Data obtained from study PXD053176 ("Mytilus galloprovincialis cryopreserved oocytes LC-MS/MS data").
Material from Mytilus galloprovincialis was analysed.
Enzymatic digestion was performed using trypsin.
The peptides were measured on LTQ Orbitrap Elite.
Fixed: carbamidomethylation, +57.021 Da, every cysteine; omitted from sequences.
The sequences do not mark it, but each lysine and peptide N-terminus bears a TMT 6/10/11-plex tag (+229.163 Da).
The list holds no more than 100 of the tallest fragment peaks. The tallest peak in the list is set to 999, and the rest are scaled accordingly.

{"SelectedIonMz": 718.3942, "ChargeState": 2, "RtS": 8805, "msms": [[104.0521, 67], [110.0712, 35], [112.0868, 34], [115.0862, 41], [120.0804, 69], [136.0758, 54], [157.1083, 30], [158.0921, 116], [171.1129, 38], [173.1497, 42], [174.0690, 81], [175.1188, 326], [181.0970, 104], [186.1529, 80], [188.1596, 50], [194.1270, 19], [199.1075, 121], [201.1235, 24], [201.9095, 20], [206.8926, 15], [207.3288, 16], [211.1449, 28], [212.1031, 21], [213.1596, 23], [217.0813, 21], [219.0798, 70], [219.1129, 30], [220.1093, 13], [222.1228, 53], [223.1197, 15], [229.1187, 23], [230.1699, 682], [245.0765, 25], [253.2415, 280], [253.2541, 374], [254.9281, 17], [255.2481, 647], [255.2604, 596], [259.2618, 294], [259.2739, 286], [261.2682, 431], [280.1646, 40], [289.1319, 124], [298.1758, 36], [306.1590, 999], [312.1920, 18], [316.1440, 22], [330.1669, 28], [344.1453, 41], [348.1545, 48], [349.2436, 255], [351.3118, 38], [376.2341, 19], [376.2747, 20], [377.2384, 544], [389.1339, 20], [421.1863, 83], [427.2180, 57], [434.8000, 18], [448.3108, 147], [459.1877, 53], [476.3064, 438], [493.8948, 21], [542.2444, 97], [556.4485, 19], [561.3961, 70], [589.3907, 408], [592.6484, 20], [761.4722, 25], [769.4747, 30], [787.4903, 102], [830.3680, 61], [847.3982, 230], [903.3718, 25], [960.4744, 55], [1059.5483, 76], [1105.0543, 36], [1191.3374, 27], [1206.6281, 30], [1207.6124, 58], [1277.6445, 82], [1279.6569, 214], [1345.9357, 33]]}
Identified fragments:
175.1188 y1
306.1590 y2
421.1863 y3
847.3982 y7
960.4744 y8
1059.5483 y9
377.2384 b1
476.3064 b2
589.3907 b3
787.4903 b5
157.1083 y1-H2O
158.0921 y1-NH3
289.1319 y2-NH3
316.1440 y5-H2O++
830.3680 y7-NH3
769.4747 b5-H2O
349.2436 a1
448.3108 a2
561.3961 a3
171.1129 PT-CO internal
181.0970 PT-H2O internal
199.1075 PT internal
201.1235 TV internal
211.1449 LP internal
213.1596 VL internal
217.0813 ED-CO internal
229.1187 VE internal
245.0765 ED internal
280.1646 PTV-H2O internal
298.1758 PTV internal
312.1920 LPT internal
330.1669 TVE internal
344.1453 VED internal
427.2180 PTVE internal
542.2444 PTVED internal
104.0521 imm(M)
112.0868 imm(R-NH3)
120.0804 imm(F)
230.1699 cleaved tag
Potential peptides: {"FVLPTVEDMR": "99%"}
Formula: C62[13C]4H107N14[15N]O18S; Precursor error: -0.4 ppm